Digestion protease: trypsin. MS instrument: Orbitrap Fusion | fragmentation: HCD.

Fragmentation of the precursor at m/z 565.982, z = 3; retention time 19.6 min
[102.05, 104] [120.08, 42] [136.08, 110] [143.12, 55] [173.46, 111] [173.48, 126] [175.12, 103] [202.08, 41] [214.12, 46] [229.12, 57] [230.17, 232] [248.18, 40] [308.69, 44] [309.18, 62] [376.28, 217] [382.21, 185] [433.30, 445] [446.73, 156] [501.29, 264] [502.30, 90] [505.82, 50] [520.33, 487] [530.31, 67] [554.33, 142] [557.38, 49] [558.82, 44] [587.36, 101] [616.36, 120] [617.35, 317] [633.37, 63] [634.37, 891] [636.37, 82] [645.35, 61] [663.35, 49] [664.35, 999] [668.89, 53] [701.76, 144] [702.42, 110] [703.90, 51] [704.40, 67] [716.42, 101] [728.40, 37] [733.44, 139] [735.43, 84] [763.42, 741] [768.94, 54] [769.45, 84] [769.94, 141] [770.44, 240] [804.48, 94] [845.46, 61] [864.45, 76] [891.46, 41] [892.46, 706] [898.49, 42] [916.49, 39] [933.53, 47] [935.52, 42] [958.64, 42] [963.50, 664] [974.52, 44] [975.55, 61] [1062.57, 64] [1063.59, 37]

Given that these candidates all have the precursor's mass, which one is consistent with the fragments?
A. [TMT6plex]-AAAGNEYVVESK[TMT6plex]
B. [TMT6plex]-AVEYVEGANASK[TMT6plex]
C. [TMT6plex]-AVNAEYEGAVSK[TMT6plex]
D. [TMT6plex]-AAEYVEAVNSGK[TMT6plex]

D
Looking at matched b and y ions, we get 1 for A, 1 for B, 1 for C and 12 for D.

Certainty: 99%
Fragment assignments: {"102.05": "E immonium", "136.08": "Y immonium", "202.08": "internal-NS", "214.12": "internal-VN", "229.12": "internal-VE", "230.17": "tag ion", "308.69": "y4-H2O++", "309.18": "y4-NH3++", "376.28": "y1", "433.30": "y2", "501.29": "b3", "520.33": "y3", "616.36": "y4-H2O", "617.35": "y4-NH3", "634.37": "y4", "664.35": "b4", "716.42": "y5-NH3", "733.44": "y5", "735.43": "a5", "763.42": "b5", "804.48": "y6", "892.46": "b6", "916.49": "y7-NH3", "963.50": "b7", "1062.57": "b8"}